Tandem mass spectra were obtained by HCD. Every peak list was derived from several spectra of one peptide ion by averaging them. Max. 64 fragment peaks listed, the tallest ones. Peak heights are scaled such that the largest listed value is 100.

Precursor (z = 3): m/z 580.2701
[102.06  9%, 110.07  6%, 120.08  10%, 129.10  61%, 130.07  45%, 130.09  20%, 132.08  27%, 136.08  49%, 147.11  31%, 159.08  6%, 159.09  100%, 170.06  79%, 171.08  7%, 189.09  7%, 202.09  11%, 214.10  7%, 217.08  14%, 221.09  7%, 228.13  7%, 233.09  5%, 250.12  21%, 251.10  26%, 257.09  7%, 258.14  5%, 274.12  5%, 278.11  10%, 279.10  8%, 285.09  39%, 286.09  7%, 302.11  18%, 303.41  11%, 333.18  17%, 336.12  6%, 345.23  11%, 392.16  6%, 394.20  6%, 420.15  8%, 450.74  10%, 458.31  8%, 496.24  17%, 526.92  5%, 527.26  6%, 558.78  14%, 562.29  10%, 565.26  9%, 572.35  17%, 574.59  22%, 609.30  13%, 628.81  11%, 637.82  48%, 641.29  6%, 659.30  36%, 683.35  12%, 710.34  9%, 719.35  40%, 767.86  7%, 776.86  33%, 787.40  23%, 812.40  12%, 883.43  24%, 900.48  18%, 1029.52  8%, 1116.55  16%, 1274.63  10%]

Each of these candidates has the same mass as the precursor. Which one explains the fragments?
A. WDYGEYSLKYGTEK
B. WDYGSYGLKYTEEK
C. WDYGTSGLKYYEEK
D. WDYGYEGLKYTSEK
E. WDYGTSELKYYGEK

Best fit: E
Compare the matched b and y ions: 7 for A, 7 for B, 10 for C, 7 for D and 17 for E.

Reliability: secure, 99%
Annotated peaks:
- immonium E, 102.06
- y1-18, 129.10
- y1-17, 130.09
- immonium Y, 136.08
- y1, 147.11
- int(GT), 159.08
- immonium W, 159.09
- int(TS-18), 171.08
- int(TS), 189.09
- int(SE), 217.08
- int(YG), 221.09
- int(DY-28), 251.10
- y2-18, 258.14
- a2, 274.12
- int(DY), 279.10
- b2, 302.11
- y3, 333.18
- int(DYG), 336.12
- y6(2+), 394.20
- y7(2+), 450.74
- y4, 496.24
- y9(2+), 558.78
- p-17(3+), 574.59
- y10(2+), 609.30
- y11-18(2+), 628.81
- y11(2+), 637.82
- y5-18, 641.29
- y5, 659.30
- y12-18(2+), 710.34
- y12(2+), 719.35
- y13-18(2+), 767.86
- y13(2+), 776.86
- y6, 787.40
- y7, 900.48
- y8, 1029.52
- y9, 1116.55
- y11, 1274.63